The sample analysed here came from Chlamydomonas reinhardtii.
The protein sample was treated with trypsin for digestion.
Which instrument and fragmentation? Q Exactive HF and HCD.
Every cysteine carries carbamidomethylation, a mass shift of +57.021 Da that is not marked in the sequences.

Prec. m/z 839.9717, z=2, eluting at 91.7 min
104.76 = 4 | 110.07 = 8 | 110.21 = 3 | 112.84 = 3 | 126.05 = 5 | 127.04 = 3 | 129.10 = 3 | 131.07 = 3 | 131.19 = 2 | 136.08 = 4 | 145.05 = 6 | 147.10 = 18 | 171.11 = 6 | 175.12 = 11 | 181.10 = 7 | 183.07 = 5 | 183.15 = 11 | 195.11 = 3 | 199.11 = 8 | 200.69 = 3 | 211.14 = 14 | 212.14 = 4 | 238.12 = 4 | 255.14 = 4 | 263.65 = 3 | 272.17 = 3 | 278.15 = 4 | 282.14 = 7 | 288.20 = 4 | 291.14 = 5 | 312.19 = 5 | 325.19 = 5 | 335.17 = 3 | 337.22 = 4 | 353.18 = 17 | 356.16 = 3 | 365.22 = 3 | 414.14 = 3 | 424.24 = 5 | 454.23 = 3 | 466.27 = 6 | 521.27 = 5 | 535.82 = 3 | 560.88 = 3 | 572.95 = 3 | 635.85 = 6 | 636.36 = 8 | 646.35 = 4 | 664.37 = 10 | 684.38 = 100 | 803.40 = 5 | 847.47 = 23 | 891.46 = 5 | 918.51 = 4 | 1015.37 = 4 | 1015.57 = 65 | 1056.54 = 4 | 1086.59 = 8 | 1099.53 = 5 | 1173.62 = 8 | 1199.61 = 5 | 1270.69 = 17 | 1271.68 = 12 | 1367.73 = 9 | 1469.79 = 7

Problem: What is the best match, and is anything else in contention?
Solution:
- LPTPPSAPAPPPAAAAPR, 99%

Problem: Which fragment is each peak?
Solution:
y1+: 175.12
y2+: 272.17
y9+: 847.47
y9++: 424.24
y10+: 918.51
y11+: 1015.57
y12+: 1086.59
y13+: 1173.62
y14+: 1270.69
y14++: 635.85
y15+: 1367.73
y15++: 684.38
b2+: 211.14
b3+: 312.19
b7+: 664.37
y2-NH3+: 255.14
b7-H2O+: 646.35
a2+: 183.15
int. PT-CO: 171.11
int. PT-H2O: 181.10
int. PP: 195.11
int. PT: 199.11
int. PPS: 282.14
int. PPSA: 353.18
int. PPSAPA: 521.27

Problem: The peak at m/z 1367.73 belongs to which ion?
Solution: The signal at m/z 1367.73 is annotated y15+: the last 15 residues (PPSAPAPPPAAAAPR), charge 1+.

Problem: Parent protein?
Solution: Guanylate kinase 1 (CHLRE_08g377350v5, A0A2K3DHS7), residues 962 to 979.

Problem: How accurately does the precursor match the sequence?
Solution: The calculated m/z equals 839.9674; accordingly, the error equals +5.1 ppm.

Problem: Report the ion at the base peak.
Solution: m/z 684.38 represents y15++, namely the last 15 residues (PPSAPAPPPAAAAPR), charge 2+.